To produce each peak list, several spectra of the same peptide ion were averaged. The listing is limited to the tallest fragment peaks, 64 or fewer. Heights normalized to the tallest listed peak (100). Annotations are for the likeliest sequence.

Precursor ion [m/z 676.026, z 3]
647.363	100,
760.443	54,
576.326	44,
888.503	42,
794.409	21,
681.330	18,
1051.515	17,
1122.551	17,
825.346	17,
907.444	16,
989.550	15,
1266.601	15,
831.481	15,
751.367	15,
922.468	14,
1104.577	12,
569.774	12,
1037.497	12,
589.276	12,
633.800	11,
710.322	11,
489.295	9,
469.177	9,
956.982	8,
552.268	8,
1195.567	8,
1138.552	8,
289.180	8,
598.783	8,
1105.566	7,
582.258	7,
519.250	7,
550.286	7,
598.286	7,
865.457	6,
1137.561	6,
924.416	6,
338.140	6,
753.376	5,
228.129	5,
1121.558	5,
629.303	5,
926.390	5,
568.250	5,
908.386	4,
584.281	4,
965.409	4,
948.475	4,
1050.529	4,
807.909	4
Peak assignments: 289.180: y3 +AAK | 489.295: y5 +SL | 576.326: y6 +S | 647.363: y7 +A | 760.443: y8 +I | 831.481: y9 +A | 888.503: y10 +G | 989.550: y11 +T | 1104.577: y12 +D | 907.444: y18²⁺ | 956.982: y19²⁺ +V | 550.286: b5 | 681.330: b6 +M | 794.409: b7 +L | 922.468: b8 +Q | 1037.497: b9 +D | 519.250: b9²⁺ | 1138.552: b10 +T | 569.774: b10²⁺ | 1195.567: b11 +G | 598.286: b11²⁺ | 1266.601: b12 +A | 633.800: b12²⁺ | 948.475: y19-NH3²⁺ | 589.276: b11-H2O²⁺ | 338.140: internal-AEH | 469.177: internal-AEHM | 598.783: b11²⁺+i | 1105.566: y12+i
Top candidate: IVAEHMLQDTGAIASSLAAK (confidence 0.99)
Theoretical neutral mass: 2025.0565 Da; Share of listed intensity explained: 76%

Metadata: Source organism: Zea mays. Peptides were fragmented with CID.